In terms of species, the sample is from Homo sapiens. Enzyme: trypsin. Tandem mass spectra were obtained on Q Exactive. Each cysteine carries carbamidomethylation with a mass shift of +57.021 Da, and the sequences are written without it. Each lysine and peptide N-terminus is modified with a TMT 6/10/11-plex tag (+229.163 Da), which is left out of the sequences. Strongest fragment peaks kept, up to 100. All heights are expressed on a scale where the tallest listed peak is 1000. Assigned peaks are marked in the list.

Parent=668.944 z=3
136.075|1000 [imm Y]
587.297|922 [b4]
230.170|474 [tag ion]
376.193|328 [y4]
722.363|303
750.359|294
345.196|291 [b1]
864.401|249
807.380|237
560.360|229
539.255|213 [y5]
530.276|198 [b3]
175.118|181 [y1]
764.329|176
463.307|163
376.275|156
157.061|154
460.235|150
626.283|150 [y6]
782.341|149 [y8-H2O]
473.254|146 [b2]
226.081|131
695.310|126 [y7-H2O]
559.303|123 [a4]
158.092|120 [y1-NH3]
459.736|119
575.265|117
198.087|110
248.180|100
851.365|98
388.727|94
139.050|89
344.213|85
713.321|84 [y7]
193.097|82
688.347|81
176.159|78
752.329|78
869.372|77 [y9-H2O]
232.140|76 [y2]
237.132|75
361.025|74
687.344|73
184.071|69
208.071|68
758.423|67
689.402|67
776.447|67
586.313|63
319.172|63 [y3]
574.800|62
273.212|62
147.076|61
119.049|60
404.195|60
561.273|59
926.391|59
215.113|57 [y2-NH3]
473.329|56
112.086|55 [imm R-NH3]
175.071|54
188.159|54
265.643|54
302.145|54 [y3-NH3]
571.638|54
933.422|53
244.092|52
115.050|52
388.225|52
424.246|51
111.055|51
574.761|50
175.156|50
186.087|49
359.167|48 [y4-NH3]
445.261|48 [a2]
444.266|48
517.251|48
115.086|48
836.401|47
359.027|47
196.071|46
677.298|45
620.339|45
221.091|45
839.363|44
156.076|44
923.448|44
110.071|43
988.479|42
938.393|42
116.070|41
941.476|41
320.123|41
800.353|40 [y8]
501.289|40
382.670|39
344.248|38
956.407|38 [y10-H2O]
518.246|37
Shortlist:
  N(+0.98)QGGY(+79.97)GGSSSSSSYGSGR, likely
  NQ(+0.98)GGY(+79.97)GGSSSSSSYGSGR, unlikely
Observed mass: 2003.810 Da